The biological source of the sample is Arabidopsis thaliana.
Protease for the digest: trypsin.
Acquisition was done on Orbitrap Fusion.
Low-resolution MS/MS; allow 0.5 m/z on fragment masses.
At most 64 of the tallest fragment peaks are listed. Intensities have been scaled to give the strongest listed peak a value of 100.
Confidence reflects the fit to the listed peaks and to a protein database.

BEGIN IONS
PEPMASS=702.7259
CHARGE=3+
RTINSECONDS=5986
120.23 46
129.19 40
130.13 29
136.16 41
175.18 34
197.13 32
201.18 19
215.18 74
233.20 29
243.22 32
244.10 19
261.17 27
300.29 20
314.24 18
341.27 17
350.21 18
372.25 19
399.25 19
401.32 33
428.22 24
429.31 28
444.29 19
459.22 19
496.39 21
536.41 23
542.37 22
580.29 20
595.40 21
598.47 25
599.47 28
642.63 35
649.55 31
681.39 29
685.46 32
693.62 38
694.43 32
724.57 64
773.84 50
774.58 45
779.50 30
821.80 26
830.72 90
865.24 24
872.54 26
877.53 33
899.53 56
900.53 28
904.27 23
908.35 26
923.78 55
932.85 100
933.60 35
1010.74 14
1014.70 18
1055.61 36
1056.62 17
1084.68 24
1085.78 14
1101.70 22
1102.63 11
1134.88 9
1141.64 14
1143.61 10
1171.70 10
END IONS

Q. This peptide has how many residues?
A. The peptide is 18 residues long.

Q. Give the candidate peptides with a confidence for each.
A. EIGFIVYSIGKPLDQWLK
P(correct): 0.99

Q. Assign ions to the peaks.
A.
- immonium F, 120.23
- y(1)-H2O, 129.19
- immonium Y, 136.16
- a(2), 215.18
- b(2), 243.22
- b(3), 300.29
- y(3)-H2O, 428.22
- b(5)-H2O, 542.37
- b(11)-H2O^2, 595.40
- y(10)^2, 599.47
- y(11)^2, 642.63
- y(12)^2, 724.57
- y(13)^2, 773.84
- y(14)^2, 830.72
- y(7), 899.53
- y(7) isotope, 900.53
- y(15)^2, 904.27
- b(16)^2 or y(16)-H2O^2, 923.78
- y(16)^2, 932.85
- y(9), 1084.68
- y(9) isotope, 1085.78

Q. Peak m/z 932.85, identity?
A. Peak at m/z 932.85, assigned y(16)^2: the last 16 residues (GFIVYSIGKPLDQWLK), charge 2+.

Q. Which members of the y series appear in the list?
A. y7, y9, y10, y11, y12, y13, y14, y15 and y16.